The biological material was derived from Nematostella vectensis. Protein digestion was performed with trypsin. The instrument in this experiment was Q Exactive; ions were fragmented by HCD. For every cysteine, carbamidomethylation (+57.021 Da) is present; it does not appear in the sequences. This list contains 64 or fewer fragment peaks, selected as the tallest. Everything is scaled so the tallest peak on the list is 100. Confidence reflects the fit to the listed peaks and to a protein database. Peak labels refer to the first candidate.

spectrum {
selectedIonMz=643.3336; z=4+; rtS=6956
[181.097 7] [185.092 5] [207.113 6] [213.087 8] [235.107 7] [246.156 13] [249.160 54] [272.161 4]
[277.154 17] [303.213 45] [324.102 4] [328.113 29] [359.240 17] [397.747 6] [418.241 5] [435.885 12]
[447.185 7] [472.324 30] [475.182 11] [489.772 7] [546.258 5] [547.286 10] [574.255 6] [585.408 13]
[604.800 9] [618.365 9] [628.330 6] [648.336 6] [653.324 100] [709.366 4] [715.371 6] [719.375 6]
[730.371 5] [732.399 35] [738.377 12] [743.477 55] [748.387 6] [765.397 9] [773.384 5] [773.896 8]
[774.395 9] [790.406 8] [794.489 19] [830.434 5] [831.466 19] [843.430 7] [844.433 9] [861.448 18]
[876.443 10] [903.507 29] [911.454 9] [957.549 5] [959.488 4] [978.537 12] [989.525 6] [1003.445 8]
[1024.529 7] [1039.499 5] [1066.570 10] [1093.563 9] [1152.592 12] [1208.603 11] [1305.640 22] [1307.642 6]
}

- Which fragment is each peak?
    303.213 y2
  418.241 y3
  732.399 y6
  831.466 y7
  978.537 y8
  489.772 y8++
  1093.563 y9
  547.286 y9++
  604.800 y10++
  1305.640 y11
  653.324 y11++
  435.885 y11+++
  738.377 y13++
  773.896 y14++
  830.434 y15++
  959.488 y17++
  765.397 y20+++
  277.154 b2
  911.454 b7
  1024.529 b8
  1152.592 b10
  715.371 y6-NH3
  730.371 b13-H2O++
  249.160 a2
  185.092 int(PD-CO)
  213.087 int(PD)
  328.113 int(PDD)
  475.182 int(PDDF)
  574.255 int(PDDFV)
  774.395 y14++ M+1

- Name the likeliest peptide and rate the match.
    LYFTKEELAGLPDDFVNSLDKR [99%]

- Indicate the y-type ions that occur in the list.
  y2, y3, y6, y7, y8, y9, y10, y11, y13, y14, y15, y17 and y20.

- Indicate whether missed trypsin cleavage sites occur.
  2, on the C-terminal side of K5 and K21.